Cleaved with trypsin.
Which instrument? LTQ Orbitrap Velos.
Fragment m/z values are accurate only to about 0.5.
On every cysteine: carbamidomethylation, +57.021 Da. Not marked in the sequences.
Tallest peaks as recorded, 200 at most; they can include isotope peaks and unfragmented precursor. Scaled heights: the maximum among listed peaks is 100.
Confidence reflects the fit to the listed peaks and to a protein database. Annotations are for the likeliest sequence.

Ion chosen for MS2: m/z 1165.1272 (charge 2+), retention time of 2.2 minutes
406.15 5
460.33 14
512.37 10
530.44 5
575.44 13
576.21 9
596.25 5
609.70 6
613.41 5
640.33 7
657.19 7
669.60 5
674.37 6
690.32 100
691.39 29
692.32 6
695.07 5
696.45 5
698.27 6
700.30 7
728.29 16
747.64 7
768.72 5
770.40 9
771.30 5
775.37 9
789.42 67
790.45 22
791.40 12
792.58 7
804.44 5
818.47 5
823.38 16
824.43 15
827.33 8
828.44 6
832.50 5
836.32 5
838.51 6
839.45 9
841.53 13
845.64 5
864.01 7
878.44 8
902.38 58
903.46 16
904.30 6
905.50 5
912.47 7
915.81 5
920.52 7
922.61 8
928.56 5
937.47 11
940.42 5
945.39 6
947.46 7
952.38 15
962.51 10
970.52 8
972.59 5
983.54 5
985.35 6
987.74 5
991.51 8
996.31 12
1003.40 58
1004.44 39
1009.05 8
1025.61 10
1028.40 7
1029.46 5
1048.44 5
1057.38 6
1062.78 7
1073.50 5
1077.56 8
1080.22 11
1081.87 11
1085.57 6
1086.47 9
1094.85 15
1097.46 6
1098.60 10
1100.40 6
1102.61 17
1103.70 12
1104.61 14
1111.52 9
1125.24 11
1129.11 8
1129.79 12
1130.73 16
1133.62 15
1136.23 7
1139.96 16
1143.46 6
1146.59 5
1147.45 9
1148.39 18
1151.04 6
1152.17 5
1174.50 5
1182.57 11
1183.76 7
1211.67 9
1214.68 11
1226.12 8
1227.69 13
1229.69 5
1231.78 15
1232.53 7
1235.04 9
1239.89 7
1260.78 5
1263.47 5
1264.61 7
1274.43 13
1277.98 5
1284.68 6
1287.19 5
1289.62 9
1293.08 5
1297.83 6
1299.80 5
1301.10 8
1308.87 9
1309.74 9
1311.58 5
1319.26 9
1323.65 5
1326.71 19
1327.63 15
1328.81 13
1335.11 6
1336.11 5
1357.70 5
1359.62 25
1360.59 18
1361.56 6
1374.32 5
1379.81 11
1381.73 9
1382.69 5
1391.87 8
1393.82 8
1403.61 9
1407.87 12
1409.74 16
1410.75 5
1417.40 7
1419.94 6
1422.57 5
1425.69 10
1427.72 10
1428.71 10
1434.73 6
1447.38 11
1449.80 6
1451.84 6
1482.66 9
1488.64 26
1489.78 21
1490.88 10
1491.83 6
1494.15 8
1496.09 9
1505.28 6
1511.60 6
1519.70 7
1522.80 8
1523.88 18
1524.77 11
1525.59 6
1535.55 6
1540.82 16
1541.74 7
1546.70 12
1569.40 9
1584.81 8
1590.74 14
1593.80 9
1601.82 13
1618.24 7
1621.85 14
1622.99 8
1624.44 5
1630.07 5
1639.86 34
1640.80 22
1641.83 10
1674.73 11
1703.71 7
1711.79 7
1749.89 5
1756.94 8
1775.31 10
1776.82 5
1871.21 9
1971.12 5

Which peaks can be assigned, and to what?
460.33: y4, 690.32: y6, 691.39: y6 13C, 700.30: a7, 728.29: b7, 789.42: y7, 790.45: y7 13C, 823.38: b8-18, 841.53: b8, 902.38: y8, 903.46: y8 13C, 970.52: b9, 1003.40: y9, 1004.44: y9 13C, 1085.57: y10-17, 1098.60: b10, 1102.61: y10, 1103.70: y10 13C, 1227.69: b11, 1326.71: b12, 1327.63: b12 13C, 1359.62: y12, 1360.59: y12 13C, 1409.74: b13-18, 1427.72: b13, 1428.71: b13 13C, 1488.64: y13, 1489.78: y13 13C, 1522.80: b14-18, 1540.82: b14, 1541.74: b14 13C, 1584.81: y14-17, 1601.82: y14, 1621.85: b15-18, 1639.86: b15, 1640.80: b15 13C, 1971.12: b18

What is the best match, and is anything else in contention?
LTDLIATLEQEVTLVDDTLAR
Estimated confidence: 99%
Could also be: nothing close

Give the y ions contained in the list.
y4, y6, y7, y8, y9, y10, y12, y13 and y14.

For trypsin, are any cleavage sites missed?
There are none.

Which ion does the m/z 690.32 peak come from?
You are looking at y6 at m/z 690.32, which corresponds to the last 6 residues (DDTLAR), charge 1+.

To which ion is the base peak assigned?
You are looking at y6 at m/z 690.32, which corresponds to the last 6 residues (DDTLAR), charge 1+.